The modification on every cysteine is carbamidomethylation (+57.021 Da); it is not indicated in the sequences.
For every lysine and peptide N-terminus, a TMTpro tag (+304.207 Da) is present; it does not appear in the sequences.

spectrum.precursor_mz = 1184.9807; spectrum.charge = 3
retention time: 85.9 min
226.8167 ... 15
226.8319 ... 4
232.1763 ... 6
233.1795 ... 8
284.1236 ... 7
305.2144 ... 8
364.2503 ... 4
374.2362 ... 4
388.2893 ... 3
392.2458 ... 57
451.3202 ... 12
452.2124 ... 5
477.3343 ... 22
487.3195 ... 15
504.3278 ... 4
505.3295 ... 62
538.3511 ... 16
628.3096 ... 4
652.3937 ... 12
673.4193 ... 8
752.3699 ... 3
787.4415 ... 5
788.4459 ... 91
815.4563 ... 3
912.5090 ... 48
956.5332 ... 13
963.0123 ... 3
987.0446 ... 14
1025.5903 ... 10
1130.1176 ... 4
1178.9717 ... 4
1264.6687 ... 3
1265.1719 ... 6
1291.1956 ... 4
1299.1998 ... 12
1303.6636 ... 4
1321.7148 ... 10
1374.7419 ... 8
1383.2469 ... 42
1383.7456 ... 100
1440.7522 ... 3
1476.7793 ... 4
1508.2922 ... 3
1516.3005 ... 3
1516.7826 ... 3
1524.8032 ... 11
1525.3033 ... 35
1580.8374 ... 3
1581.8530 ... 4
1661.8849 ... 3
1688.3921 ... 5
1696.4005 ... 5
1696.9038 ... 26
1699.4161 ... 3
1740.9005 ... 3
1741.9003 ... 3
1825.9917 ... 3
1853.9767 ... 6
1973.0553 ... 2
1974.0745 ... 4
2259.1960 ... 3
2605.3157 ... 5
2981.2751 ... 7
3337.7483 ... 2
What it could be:
* SIPADPAPELGLDTSRPIMYVLPYNSK (0.99)
Modifications: only the fixed ones; Theoretical neutral mass: 3551.9195 Da; Share of listed intensity explained: 80%; Backbone bonds with an ion: 13 of 26; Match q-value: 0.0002; Observed mass: 3551.920 Da
Annotated peaks: {"y1+": 451.32, "y2+": 538.35, "y3+": 652.39, "y4+": 815.46, "y5+": 912.51, "y6+": 1025.59, "y14++": 987.04, "y20++": 1299.20, "y22++": 1383.25, "y23++": 1440.75, "y25++": 1524.80, "b1+": 392.25, "b2+": 505.33, "b4+": 673.42, "b5+": 788.45, "b7+": 956.53, "b13+": 1580.84, "b16++": 963.01, "b21++": 1264.67, "b25++": 1508.29, "y22-NH3++": 1374.74, "y25-NH3++": 1516.30, "b2-H2O+": 487.32, "a1+": 364.25, "a2+": 477.33, "prec-H2O+++": 1178.97, "internal PAD": 284.12, "internal PADPA": 452.21, "tag ion": 305.21, "b21++ iso1": 1265.17, "y22++ iso1": 1383.75, "y25++ iso1": 1525.30, "b13+ iso1": 1581.85}

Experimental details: Proteins were cut into peptides with trypsin. Instrument | Orbitrap Fusion Lumos.